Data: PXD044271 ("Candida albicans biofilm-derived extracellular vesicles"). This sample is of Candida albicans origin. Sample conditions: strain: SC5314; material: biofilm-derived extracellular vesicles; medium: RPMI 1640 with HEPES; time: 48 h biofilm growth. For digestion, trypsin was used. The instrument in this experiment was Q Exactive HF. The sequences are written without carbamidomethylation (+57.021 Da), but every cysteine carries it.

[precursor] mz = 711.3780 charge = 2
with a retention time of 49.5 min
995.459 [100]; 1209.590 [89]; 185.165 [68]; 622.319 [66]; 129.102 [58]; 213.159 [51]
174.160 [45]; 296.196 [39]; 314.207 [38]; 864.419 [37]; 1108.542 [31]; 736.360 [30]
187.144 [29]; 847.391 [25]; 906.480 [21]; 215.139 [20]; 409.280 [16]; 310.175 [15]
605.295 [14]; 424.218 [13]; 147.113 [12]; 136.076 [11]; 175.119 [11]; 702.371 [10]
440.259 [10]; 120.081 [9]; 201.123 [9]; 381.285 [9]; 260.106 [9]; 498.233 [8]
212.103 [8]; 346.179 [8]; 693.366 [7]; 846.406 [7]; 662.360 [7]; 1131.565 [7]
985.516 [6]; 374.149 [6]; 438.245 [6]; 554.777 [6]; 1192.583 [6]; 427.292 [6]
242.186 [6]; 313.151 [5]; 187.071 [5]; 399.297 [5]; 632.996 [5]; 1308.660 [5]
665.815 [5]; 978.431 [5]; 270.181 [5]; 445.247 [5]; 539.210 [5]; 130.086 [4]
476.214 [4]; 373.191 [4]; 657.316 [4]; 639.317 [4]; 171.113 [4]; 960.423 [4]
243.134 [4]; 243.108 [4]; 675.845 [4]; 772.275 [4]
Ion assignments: 147.113 -> y1, 310.175 -> y2, 424.218 -> y3, 622.319 -> y5, 736.360 -> y6, 864.419 -> y7, 995.459 -> y8, 498.233 -> y8++, 1108.542 -> y9, 554.777 -> y9++, 1209.590 -> y10, 605.295 -> y10++, 1308.660 -> y11, 213.159 -> b2, 314.207 -> b3, 427.292 -> b4, 129.102 -> y1-H2O, 130.086 -> y1-NH3, 846.406 -> y7-H2O, 847.391 -> y7-NH3, 978.431 -> y8-NH3, 296.196 -> b3-H2O, 409.280 -> b4-H2O, 185.165 -> a2, 399.297 -> a4, 702.371 -> precursor-H2O++, 187.144 -> int. TI-CO, 201.123 -> int. VT, 212.103 -> int. NP, 215.139 -> int. TI, 243.108 -> int. QN, 260.106 -> int. MQ, 313.151 -> int. NPT, 346.179 -> int. TIM, 373.191 -> int. IMQ, 374.149 -> int. MQN, 445.247 -> int. VTIM, 476.214 -> int. PTNY, 136.076 -> Imm-Y
Candidate sequences:
1. IVTIMQNPTNYK	very strong
Molecular formula: C63H104N16O19S; Error: +2.1 ppm; Intensity explained: 81%; Cleavages seen: 10 of 11; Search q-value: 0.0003; Protein match: Small ribosomal subunit protein uS13 (RPS18, A0A1D8PQQ5); Protein's organism: Candida albicans; Order not fixed by the main ion series: P8-T9